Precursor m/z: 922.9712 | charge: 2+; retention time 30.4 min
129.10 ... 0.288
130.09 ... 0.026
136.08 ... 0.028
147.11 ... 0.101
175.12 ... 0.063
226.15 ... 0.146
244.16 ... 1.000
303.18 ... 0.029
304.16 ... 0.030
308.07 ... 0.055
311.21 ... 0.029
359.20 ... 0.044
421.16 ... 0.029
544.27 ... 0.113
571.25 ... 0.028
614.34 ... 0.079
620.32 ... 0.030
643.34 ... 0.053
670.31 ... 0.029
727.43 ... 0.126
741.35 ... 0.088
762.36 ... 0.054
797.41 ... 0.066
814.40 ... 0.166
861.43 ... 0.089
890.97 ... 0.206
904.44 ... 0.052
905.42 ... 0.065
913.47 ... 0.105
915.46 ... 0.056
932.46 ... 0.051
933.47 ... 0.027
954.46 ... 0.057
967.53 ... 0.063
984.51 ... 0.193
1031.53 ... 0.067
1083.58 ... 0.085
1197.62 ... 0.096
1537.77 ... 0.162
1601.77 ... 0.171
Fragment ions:
y1-18: 129.10
y1-17: 130.09
y1: 147.11
y2-18: 226.15
y2: 244.16
internal M(+15.99)C(+57.02): 308.07
b3-64: 311.21
internal M(+15.99)C(+57.02)L: 421.16
y5: 544.27
y6: 643.34
b6: 762.36
y8: 814.40
b7: 861.43
p-64(2+): 890.97
y9: 913.47
b8: 932.46
b9-64: 967.53
y10: 984.51
b9: 1031.53
y11: 1083.58
y12: 1197.62
b15-64: 1537.77
b15: 1601.77
Possible identities:
1. KVM(+15.99)C(+57.02)LNVAVGNVGQDPK | confident, 99%
Molecular formula: C77H133N23O25S2
Bond coverage: 9 of 16
Source protein: Ribosomal protein (PTTT1_LOCUS25626, A0A8J9X2Z5)
Protein positions: 172-188
Organism: Phaeodactylum tricornutum
Order not fixed by the main ion series: K1-L5, G10-N11, G13-D15

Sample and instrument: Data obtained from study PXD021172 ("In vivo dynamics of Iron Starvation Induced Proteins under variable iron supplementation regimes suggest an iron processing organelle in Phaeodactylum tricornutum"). Organism of origin: Phaeodactylum tricornutum. Proteolytic enzyme: trypsin. The instrument in this experiment was Q Exactive Plus.